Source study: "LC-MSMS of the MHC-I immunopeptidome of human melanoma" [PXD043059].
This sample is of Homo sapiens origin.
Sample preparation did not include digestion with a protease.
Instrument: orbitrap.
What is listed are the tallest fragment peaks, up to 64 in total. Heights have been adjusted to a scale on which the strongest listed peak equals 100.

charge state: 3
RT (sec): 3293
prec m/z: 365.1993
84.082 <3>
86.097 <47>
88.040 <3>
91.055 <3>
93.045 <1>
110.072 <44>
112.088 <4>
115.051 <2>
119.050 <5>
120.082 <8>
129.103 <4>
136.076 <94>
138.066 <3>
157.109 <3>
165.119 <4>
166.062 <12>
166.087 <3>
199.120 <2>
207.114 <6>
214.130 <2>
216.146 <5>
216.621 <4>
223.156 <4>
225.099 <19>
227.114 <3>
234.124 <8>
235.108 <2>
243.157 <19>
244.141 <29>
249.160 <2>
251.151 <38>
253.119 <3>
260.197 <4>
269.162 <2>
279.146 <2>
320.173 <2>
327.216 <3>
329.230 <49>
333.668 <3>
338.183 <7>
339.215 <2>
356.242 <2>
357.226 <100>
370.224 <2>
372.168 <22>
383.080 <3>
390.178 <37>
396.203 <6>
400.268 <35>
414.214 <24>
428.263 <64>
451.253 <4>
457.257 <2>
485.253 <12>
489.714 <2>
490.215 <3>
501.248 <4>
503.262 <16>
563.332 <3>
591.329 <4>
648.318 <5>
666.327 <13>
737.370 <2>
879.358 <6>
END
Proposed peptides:
1. RSLAYIHSF (confidence 99%)
Backbone bonds with an ion: 7 of 8
From protein: Glycogen synthase kinase-3 beta (GSK3B, P49841)
Neutral mass: 1092.576 Da
Order not fixed by the main ion series: R1-S2
Ions assigned:
86.10,immonium L/I
110.07,immonium H
112.09,immonium R-NH3
120.08,immonium F
136.08,immonium Y
166.09,y1
216.15,a2
223.16,internal-IH-CO
225.10,internal-HS
227.11,b2-NH3
235.11,y2-H2O
244.14,b2
251.15,internal-IH
253.12,y2
320.17,internal-IHS-H2O
329.23,a3
333.67,y5^2
338.18,internal-IHS
339.22,b3-H2O
357.23,b3
372.17,y3-H2O
390.18,y3
400.27,a4
414.21,internal-YIH
428.26,b4
485.25,y4-H2O
501.25,internal-YIHS
503.26,y4
563.33,a5
591.33,b5
648.32,y5-H2O
666.33,y5
737.37,y6